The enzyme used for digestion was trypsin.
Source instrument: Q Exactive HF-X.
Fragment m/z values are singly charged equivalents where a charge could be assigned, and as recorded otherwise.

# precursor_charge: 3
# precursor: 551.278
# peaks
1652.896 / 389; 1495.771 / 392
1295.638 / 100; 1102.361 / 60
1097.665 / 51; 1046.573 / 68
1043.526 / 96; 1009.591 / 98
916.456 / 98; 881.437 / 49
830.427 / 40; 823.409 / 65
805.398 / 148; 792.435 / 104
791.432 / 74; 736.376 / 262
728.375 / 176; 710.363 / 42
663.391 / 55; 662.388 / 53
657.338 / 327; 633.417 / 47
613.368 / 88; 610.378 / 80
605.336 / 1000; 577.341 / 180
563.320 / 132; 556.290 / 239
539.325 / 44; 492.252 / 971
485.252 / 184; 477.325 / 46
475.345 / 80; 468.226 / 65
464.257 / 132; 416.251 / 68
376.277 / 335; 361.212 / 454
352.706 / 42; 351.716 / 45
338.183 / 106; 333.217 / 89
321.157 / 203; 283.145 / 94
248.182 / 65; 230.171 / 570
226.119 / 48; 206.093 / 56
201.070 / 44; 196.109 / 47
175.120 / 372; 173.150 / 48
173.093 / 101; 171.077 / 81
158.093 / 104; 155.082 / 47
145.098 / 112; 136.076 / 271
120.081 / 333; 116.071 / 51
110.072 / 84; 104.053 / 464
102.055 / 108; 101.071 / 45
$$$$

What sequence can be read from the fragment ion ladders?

The precursor m/z of 551.278 at charge 3+ translates to a neutral mass of 1650.812 Da.

y ladder as read from the C-terminus, with water plus a proton (19.018) as the base:
y1 175.120: +156.102 = R
y2 338.183: +163.063 = Y
y3 485.252: +147.069 = F
y4 556.290: +71.038 = A
y5 657.338: +101.048 = T
y6 728.375: +71.037 = A
y8 916.456: +188.081 = a mass that would fit G + M, or S + T
Delta (MH+ - last y): 735.36 = residues not identified by this step

Series: b; read from: N-terminus; start: a proton (1.007):
b1 361.212: +360.205 = M with the terminal +229.16
b2 492.252: +131.040 = M
b3 605.336: +113.084 = L/I
b4 736.376: +131.040 = M
b5 823.409: +87.033 = S

Given the precursor mass, the b ion at 823.409 and the y ion at 728.375 break bonds that are 101.04 apart: T

Answer: the peptide is [TMT6plex]-MMLMSTATAFYR, with calculated mass 1650.813 Da. Telling L from I takes more than these masses.

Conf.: 0.99
Annotated peaks: y1+ 175.12 | y2+ 338.18 | y3+ 485.25 | y4+ 556.29 | y5+ 657.34 | y6+ 728.38 | y8+ 916.46 | b1+ 361.21 | b2+ 492.25 | b3+ 605.34 | b4+ 736.38 | b5+ 823.41 | y1-NH3+ 158.09 | y2-NH3+ 321.16 | y3-NH3+ 468.23 | y6-H2O+ 710.36 | b5-H2O+ 805.40 | a1+ 333.22 | a2+ 464.26 | a3+ 577.34 | int(TA-CO) 145.10 | int(TA-H2O) 155.08 | int(TA) 173.09 | imm(M) 104.05 | imm(F) 120.08 | imm(Y) 136.08 | whole tag 230.17